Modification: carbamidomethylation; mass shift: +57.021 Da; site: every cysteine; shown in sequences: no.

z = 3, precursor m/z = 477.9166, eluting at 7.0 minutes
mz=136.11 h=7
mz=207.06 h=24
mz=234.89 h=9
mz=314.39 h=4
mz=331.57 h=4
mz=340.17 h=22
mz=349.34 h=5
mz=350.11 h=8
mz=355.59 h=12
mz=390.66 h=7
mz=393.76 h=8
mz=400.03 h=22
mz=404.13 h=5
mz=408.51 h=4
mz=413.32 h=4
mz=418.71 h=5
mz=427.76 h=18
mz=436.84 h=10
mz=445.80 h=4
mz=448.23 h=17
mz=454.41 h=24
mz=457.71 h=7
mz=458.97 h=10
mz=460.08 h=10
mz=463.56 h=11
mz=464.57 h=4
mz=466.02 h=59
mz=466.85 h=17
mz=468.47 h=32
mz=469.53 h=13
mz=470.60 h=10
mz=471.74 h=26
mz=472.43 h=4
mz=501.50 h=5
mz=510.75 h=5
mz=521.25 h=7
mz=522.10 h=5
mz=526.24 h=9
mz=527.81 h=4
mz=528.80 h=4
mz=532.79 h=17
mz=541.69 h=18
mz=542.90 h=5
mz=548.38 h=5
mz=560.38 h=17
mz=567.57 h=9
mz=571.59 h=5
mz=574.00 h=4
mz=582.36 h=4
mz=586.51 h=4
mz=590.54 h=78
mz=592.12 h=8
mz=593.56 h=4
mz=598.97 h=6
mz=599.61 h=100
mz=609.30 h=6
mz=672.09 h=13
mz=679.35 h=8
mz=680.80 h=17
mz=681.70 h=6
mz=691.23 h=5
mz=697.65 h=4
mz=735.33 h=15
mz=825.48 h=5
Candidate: AYDEKKHTGNIR, confident, 99%
PTMs: none | Calculated monoisotopic mass: 1430.7266 Da | Precursor error: +0.9 ppm | Cleavages seen: 6 of 11 | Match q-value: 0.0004 | Species: Trichococcus patagoniensis | Observed mass: 1430.728 Da
Fragment annotation: {"136.11": "immonium Y", "207.06": "a(2)", "234.89": "b(2)", "340.17": "y(6)-H2O²⁺", "349.34": "y(6)²⁺", "350.11": "b(3)", "400.03": "y(10)³⁺", "413.32": "y(7)²⁺", "427.76": "b(7)-H2O²⁺", "436.84": "b(7)²⁺", "454.41": "y(11)³⁺", "468.47": "y(8)-H2O²⁺", "532.79": "y(9)-H2O²⁺", "541.69": "y(9)²⁺", "560.38": "y(5)", "590.54": "y(10)-H2O²⁺", "599.61": "y(10)²⁺", "680.80": "y(11)²⁺", "735.33": "b(6)", "825.48": "y(7)"}

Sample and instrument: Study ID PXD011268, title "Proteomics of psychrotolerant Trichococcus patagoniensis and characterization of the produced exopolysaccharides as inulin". Biological source: Trichococcus patagoniensis. Sample conditions: strain: DSM 18806T; material: cells; treatment: growth at 30 °C; extract: French press lysate, in-gel tryptic digest; fraction: gel slice b. Peptides were produced with trypsin as the protease. The spectra come from LTQ Orbitrap, and fragmentation was by CID. Expect fragment mass errors of up to 0.5 m/z.